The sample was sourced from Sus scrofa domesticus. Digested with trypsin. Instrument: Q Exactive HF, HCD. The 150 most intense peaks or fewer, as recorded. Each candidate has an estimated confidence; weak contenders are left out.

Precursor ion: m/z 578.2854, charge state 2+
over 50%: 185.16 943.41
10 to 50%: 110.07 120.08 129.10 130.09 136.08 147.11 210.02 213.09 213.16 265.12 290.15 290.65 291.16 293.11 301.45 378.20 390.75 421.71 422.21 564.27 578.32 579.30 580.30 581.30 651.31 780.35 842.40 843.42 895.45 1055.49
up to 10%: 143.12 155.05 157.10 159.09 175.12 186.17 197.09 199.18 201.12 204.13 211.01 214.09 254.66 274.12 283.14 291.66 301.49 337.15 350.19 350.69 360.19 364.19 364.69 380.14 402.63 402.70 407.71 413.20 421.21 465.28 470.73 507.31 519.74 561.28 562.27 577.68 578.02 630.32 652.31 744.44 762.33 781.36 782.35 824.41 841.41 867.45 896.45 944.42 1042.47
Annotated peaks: y1-H2O+ (129.10); y1-NH3+ (130.09); imm(Y) (136.08); y1+ (147.11); imm(W) (159.09); a2+ (185.16); a2+ isotope (186.17); y2+ (204.13); b2+ (213.16); int. YE-CO (265.12); int. SW (274.12); y3+ (291.16); int. YE (293.11); y4-H2O+ (360.19); y4+ (378.20); int. YES (380.14); y5+ (564.27); y6+ (651.31); y6+ isotope (652.31); y7-H2O+ (762.33); y7+ (780.35); y8+ (943.41); y8+ isotope (944.42); y9+ (1042.47)
Best match: LVYESWSSGK
Reliability: firm, 99%
Monoisotopic mass: 1154.5608 Da
Error: -3.9 ppm
Explained intensity: 48%
Bonds covered: 9 of 9
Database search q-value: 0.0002
Measured neutral mass: 1154.556 Da
Order not shown by the fragments: none